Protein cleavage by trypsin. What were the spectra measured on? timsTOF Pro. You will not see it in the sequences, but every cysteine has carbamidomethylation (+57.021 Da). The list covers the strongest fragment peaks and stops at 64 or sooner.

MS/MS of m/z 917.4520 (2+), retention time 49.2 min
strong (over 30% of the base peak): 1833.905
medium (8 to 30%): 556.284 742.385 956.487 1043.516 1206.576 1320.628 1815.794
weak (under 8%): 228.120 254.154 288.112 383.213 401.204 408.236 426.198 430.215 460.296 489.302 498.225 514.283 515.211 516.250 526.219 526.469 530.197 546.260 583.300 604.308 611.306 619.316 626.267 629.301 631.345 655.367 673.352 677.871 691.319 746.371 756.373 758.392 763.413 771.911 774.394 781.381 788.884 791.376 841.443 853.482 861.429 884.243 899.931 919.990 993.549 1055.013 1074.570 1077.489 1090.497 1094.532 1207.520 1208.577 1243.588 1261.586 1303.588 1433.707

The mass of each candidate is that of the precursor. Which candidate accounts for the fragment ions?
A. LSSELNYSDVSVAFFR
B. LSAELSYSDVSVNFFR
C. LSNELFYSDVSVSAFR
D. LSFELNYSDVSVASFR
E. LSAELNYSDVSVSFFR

Option E: LSAELNYSDVSVSFFR. Series b and y, matched ions: 0 for A, 5 for B, 0 for C, 0 for D and 11 for E.

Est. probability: 0.99
Peak annotations: b3-H2O 254.15, b4 401.20, b5 514.28, y4 556.28, b6-NH3 611.31, y5 655.37, y6 742.39, y7 841.44, y8 956.49, y9 1043.52, y10 1206.58, b12-NH3 1261.59, y11-NH3 1303.59, y11 1320.63, y12 1433.71, precursor 1833.91